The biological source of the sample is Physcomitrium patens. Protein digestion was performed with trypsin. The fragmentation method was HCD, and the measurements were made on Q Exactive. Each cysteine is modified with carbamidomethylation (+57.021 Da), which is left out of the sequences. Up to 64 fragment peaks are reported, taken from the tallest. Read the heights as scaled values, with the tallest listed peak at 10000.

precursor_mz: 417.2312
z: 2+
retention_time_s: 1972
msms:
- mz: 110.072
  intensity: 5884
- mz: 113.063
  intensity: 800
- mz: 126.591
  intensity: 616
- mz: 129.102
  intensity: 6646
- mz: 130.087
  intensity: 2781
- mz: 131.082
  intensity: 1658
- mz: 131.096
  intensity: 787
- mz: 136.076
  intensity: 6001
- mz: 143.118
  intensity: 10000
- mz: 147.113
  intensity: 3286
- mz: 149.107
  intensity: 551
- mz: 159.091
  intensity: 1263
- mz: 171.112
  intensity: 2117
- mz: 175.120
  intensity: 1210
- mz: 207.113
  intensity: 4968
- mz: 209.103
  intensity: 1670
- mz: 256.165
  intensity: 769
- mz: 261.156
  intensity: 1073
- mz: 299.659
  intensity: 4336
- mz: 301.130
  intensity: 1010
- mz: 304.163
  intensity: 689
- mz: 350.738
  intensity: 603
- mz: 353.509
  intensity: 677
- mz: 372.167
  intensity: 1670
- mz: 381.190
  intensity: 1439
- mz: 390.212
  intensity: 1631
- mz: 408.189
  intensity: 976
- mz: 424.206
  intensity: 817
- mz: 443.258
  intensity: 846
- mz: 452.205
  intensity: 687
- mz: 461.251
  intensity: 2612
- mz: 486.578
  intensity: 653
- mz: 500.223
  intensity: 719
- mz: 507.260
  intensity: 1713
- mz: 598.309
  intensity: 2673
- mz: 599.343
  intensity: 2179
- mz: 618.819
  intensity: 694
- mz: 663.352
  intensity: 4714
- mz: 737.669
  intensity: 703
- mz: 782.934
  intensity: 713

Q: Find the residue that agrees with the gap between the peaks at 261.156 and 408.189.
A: Gap: 147.033 | Match: methionine (M) with oxidation | Residue mass: 147.035

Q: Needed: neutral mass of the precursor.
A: 832.448 Da, i.e. (m/z − 1.00728) × 2.

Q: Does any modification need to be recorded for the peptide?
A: Yes (oxidation on M6).

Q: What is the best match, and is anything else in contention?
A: AVGVVM(+15.99)NK (confidence 99%)

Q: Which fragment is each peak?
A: 129.102 y1-H2O, 130.087 y1-NH3, 143.118 a2, 147.113 y1, 171.112 b2, 256.165 internal-VGV, 261.156 y2, 408.189 y3, 443.258 y4-CH4SO, 507.260 y4, 663.352 y6
Looks chimeric with: AYHAGWK (2+, m/z 416.71): 372.167 b3, 390.212 y3, 461.251 y4, 500.223 b5, 598.309 y5